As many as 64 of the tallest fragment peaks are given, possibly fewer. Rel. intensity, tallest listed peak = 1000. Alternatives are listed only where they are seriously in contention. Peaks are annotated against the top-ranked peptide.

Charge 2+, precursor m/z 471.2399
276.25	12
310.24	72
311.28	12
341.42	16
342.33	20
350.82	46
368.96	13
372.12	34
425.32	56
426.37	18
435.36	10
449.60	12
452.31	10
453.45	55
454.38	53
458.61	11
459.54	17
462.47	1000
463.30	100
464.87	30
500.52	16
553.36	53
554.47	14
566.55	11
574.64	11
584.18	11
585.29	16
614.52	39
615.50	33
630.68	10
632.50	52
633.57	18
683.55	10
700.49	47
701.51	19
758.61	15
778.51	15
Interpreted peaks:
  310.24 y2
  350.82 y5 2+
  425.32 y3
  426.37 y3 isotope
  462.47 precursor-H2O 2+
  553.36 y4
  554.47 y4 isotope
  614.52 b5-H2O
  632.50 b5
  633.57 b5 isotope
  700.49 y5
  701.51 y5 isotope
Potential peptides: {"QLFQDYK": "firm, 98%"}
Elemental formula: C44H64N10O13
Theoretical neutral mass: 940.4654 Da
Mass error: -0.2 ppm
Cleavages seen: 4 of 6
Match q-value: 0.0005
Residues the ladder does not order: Q1-L2, Y6-K7

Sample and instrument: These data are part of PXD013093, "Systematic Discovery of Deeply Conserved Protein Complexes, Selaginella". The sample is from Selaginella moellendorffii. The sample: run type: fraction series; material: green tissue; extract: native protein extract, size exclusion chromatography; fraction: SEC fraction 20. The digest was prepared with trypsin. Mass spectrometer: Orbitrap Fusion Lumos. Fragment masses are of low resolution, good to about 0.5 m/z.